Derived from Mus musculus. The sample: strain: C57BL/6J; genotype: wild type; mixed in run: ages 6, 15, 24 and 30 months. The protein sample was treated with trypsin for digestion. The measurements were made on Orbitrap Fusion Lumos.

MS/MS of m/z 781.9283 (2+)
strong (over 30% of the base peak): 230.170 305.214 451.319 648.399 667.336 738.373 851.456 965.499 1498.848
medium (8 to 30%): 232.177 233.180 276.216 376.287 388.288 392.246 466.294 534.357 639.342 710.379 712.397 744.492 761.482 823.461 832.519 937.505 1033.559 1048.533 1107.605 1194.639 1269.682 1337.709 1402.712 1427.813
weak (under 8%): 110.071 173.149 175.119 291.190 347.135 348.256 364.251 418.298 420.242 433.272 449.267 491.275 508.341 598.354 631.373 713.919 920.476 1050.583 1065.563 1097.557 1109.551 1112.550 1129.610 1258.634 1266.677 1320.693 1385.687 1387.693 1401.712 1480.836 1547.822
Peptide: [TMTpro]-SGW[Dioxidation]ALNM[Oxidation]K[TMTpro], 0.90
PTMs: a TMTpro tag on the N-terminus, dioxidation on W3, oxidation on M7 and a TMTpro tag on K8; Molecular formula: C56[13C]14H113N13[15N]4O20S; Share of listed intensity explained: 51%; Backbone bonds with an ion: 7 of 7; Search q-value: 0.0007; From protein: Tyrosine-protein kinase CSK (Csk, P41241); Residues the ladder does not order: none
Matched peaks: 965.499 is b6, 851.456 is b5, 738.373 is b4, 451.319 is y1, 305.214 is intact tag, 648.399 is y3-CH4SO, 667.336 is b3, 534.357 is y2-CH4SO, 392.246 is b1, 639.342 is a3, 710.379 is a4, 937.505 is a6, 761.482 is y4-CH4SO, 823.461 is a5, 1048.533 is b7-CH4SO, 1107.605 is y7-CH4SO, 712.397 is y3, 832.519 is y5-CH4SO, 364.251 is a1, 598.354 is y2, 449.267 is b2, 1097.557 is y6-NH3, 347.135 is int. GW[Dioxidation]A, 1050.583 is y6-CH4SO